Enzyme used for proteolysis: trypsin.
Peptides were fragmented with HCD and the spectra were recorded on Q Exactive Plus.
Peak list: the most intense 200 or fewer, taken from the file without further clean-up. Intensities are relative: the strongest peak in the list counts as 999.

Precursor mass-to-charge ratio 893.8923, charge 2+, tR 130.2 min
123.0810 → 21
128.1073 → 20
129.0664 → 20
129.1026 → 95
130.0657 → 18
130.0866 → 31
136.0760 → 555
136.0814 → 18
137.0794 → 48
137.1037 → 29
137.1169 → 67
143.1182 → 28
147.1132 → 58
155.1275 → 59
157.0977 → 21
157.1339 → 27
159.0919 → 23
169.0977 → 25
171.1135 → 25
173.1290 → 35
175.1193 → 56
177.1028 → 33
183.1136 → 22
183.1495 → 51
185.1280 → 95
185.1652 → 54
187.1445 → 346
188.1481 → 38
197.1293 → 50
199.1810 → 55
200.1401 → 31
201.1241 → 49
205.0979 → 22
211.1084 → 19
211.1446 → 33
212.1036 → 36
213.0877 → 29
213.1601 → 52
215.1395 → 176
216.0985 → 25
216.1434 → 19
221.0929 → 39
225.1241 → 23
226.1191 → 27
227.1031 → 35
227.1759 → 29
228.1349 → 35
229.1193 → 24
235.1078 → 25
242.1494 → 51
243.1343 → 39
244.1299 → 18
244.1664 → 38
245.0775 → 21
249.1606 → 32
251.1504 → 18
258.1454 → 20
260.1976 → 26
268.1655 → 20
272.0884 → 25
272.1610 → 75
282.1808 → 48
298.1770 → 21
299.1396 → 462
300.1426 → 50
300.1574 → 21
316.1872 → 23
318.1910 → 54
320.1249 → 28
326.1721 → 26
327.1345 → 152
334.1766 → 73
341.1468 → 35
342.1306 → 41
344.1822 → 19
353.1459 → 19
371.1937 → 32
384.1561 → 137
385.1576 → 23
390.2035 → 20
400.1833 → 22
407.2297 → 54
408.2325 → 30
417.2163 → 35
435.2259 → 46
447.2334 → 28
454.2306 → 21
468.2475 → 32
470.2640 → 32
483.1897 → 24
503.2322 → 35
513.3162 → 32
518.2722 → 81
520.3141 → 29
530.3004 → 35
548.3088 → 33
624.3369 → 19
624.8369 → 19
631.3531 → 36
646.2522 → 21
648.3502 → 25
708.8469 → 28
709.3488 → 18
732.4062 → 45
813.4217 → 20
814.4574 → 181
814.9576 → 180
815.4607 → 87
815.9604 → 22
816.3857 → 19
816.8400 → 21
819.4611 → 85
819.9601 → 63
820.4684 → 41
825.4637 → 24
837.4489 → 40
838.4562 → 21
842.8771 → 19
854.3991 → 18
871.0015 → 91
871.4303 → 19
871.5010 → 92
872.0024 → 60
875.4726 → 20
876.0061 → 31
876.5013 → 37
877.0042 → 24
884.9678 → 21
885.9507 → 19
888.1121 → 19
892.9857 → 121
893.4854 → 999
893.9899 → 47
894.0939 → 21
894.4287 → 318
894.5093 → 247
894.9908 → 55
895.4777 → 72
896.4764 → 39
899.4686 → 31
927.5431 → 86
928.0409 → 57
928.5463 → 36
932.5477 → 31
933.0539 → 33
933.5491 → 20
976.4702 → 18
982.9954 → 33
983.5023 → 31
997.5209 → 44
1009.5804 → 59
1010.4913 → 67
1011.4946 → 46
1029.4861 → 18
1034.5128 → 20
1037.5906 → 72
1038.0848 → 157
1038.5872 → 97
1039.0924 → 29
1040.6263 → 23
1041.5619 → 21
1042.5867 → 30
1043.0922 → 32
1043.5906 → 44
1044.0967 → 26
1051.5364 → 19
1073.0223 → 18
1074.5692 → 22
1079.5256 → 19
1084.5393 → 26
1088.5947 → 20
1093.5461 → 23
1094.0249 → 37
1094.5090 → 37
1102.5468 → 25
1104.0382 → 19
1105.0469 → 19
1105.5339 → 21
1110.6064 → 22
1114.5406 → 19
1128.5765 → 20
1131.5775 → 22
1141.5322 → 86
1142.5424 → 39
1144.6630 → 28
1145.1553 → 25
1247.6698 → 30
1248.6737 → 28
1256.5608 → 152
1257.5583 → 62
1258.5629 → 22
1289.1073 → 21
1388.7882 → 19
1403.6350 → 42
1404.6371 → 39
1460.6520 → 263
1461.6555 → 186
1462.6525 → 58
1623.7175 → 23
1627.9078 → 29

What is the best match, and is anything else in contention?
* YYGFDMDYTLAEYK(+8): very strong

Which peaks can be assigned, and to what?
155.1275 (y1), 318.1910 (y2), 447.2334 (y3), 518.2722 (y4), 631.3531 (y5), 732.4062 (y6), 1010.4913 (y8), 1141.5322 (y9), 1256.5608 (y10), 1403.6350 (y11), 1460.6520 (y12), 1623.7175 (y13), 327.1345 (b2), 384.1561 (b3), 646.2522 (b5), 137.1169 (y1-18), 299.1396 (a2), 320.1249 (int. GFD), 483.1897 (int. YGFD), 136.0760 (immonium Y), 137.0794 (immonium Y M+1), 300.1426 (a2 M+1), 385.1576 (b3 M+1), 1011.4946 (y8 M+1), 1142.5424 (y9 M+1), 1257.5583 (y10 M+1), 1258.5629 (y10 M+2), 1404.6371 (y11 M+1), 1461.6555 (y12 M+1), 1462.6525 (y12 M+2)

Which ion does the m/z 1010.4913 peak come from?
m/z 1010.4913 is due to y8, that is, the last 8 residues (DYTLAEYK), charge 1+.